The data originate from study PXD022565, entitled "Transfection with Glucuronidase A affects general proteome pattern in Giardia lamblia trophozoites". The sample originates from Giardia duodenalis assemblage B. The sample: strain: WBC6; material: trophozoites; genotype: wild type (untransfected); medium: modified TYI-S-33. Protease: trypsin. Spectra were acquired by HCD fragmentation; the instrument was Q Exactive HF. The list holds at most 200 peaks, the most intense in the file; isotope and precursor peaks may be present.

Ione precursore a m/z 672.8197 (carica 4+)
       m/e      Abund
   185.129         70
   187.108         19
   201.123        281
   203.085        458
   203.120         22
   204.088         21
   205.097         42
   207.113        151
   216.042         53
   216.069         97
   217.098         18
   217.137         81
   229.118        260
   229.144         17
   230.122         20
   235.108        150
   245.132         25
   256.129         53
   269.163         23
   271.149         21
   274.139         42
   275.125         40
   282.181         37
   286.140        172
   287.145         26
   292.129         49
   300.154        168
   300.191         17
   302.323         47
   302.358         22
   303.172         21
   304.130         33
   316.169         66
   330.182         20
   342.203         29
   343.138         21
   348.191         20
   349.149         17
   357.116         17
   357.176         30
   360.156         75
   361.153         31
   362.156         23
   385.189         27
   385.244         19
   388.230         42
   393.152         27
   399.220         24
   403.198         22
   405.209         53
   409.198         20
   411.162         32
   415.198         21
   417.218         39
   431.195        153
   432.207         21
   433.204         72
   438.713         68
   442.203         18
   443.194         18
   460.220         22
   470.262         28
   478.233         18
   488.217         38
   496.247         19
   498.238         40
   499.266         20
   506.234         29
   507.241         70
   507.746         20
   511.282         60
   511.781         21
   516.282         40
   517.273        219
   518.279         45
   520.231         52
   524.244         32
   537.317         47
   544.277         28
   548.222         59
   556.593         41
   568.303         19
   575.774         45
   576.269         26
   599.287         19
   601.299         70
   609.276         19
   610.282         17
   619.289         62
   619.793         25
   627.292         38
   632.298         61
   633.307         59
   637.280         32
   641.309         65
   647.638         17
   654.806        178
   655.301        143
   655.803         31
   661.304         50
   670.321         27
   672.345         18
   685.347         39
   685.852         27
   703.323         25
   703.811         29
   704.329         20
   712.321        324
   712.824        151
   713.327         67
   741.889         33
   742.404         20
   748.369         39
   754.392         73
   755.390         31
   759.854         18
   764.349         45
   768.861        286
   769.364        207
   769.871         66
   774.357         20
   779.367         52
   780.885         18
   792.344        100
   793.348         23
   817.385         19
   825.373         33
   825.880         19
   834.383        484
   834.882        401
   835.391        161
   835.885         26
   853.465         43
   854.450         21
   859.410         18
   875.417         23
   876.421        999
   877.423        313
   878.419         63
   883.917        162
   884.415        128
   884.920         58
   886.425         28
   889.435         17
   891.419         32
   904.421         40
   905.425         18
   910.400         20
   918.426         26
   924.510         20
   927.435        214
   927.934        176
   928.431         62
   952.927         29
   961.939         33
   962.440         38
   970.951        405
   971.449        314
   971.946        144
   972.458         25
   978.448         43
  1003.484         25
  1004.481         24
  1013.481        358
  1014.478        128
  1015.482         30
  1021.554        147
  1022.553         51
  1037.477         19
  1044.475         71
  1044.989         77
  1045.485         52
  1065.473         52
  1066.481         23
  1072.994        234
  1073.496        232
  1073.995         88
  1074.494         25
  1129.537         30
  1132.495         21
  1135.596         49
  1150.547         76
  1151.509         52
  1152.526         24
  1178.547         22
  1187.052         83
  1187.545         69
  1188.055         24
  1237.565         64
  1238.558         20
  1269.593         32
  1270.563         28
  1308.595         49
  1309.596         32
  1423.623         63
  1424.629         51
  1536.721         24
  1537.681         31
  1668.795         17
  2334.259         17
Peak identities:
mz,ion
185.13,int(AI)
187.11,int(SV)
201.12,int(ID-CO)
203.09,b2
204.09,b2 iso1
205.10,int(GF)
207.11,int(FS-CO)
217.10,int(FS-H2O)
217.14,int(MI-CO)
229.12,int(ID)
230.12,int(ID) iso1
235.11,int(FS)
245.13,int(MI)
256.13,int(SSV-H2O)
274.14,int(SSV)
275.13,int(HH)
286.14,int(DLG)
287.15,int(DLG) iso1
292.13,int(GFS)
300.15,int(AID)
316.17,b3
342.20,int(IDL)
360.16,int(MID)
362.16,int(SHH)
388.23,y3
403.20,a4
411.16,int(DASH)
431.20,b4
438.71,y7++
498.24,y8-H2O++
499.27,y4-H2O
507.24,y8++
507.75,y8++ iso1
516.28,a5
517.27,y4
518.28,y4 iso1
544.28,b5
556.59,y14+++
575.77,y9++
601.30,b6
619.29,y10++
619.79,y10++ iso1
632.30,y5
647.64,y17+++
654.81,y11++
703.32,y12-H2O++
703.81,y12-NH3++
712.32,y12++
712.82,y12++ iso1
713.33,y12++ iso2
748.37,b7
759.85,y13-H2O++
768.86,y13++
769.36,y13++ iso1
769.87,y13++ iso2
779.37,y6
817.39,b8-H2O
825.37,y14-H2O++
825.88,y14-H2O++ iso1
834.38,y14++
834.88,y14++ iso1
835.39,y14++ iso2
835.89,y14++ iso3
876.42,y7
877.42,y7 iso1
878.42,y7 iso2
883.92,y15++
884.42,y15++ iso1
884.92,y15++ iso2
904.42,b9-H2O
905.43,b9-H2O iso1
918.43,y16-H2O++
927.44,y16++
927.93,y16++ iso1
928.43,y16++ iso2
961.94,y17-H2O++
962.44,y17-H2O++ iso1
970.95,y17++
971.45,y17++ iso1
971.95,y17++ iso2
1003.48,b10-H2O
1004.48,b10-H2O iso1
1013.48,y8
1014.48,y8 iso1
1015.48,y8 iso2
1044.48,y18++
1072.99,y19++
1073.50,y19++ iso1
1074.00,y19++ iso2
1074.49,y19++ iso3
1129.54,y20++
1150.55,y9
1178.55,y21-NH3++
1187.05,y21++
1187.55,y21++ iso1
1188.06,y21++ iso2
1237.57,y10
1308.60,y11
1309.60,y11 iso1
1423.62,y12
1424.63,y12 iso1
1536.72,y13
Top candidate: MAIDLGFSSVMIDASHHPFDENVR
Est. probability: 0.99
Molecular formula: C117H178N32O37S2
Precursor error: +0.9 ppm
Bond coverage: 20 of 23